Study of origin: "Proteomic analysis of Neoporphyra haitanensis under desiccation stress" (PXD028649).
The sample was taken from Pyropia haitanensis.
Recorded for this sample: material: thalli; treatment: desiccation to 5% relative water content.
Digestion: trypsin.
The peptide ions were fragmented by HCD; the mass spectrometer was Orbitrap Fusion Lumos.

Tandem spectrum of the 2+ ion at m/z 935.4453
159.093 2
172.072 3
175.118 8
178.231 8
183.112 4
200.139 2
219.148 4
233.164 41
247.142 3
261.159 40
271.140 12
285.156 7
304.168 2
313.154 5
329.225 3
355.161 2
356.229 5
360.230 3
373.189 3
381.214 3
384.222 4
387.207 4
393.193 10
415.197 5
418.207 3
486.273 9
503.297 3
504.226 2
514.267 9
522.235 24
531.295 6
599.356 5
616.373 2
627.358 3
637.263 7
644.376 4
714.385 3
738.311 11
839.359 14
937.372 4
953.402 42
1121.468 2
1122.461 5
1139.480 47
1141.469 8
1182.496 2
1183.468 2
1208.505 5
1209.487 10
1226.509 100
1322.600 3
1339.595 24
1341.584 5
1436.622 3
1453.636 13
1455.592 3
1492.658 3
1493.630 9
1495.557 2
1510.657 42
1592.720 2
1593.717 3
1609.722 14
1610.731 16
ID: LFVGNLSWNTTDESMR
Reliability: 0.99
Modifications: none | Molecular formula: C81H124N22O27S | Precursor mass error: +1.8 ppm | Share of listed intensity explained: 87% | Bonds covered: 13 of 15 | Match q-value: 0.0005 | From protein: Uncharacterized protein (I4F81_000433, A0ACC3BIP5) | Location: 56-71
Annotation: 159.09 immonium W, 172.07 internal-GN, 175.12 y(1), 219.15 internal-FV-28, 233.16 a(2), 247.14 internal-FV, 261.16 b(2), 271.14 internal-VGN, 285.16 internal-GNL, 304.17 internal-FVG, 360.23 b(3), 384.22 internal-VGNL, 393.19 y(3), 418.21 internal-FVGN, 503.30 a(5), 504.23 y(4)-18, 514.27 b(5)-17, 522.24 y(4), 531.30 b(5), 627.36 b(6)-17, 637.26 y(5), 644.38 b(6), 714.39 b(7)-17, 738.31 y(6), 839.36 y(7), 953.40 y(8), 1121.47 y(9)-18, 1122.46 y(9)-17, 1139.48 y(9), 1208.51 y(10)-18, 1209.49 y(10)-17, 1226.51 y(10), 1339.60 y(11), 1436.62 y(12)-17, 1453.64 y(12), 1492.66 y(13)-18, 1493.63 y(13)-17, 1510.66 y(13), 1592.72 y(14)-17, 1593.72 y(14)-17 M+1, 1609.72 y(14), 1610.73 y(14) M+1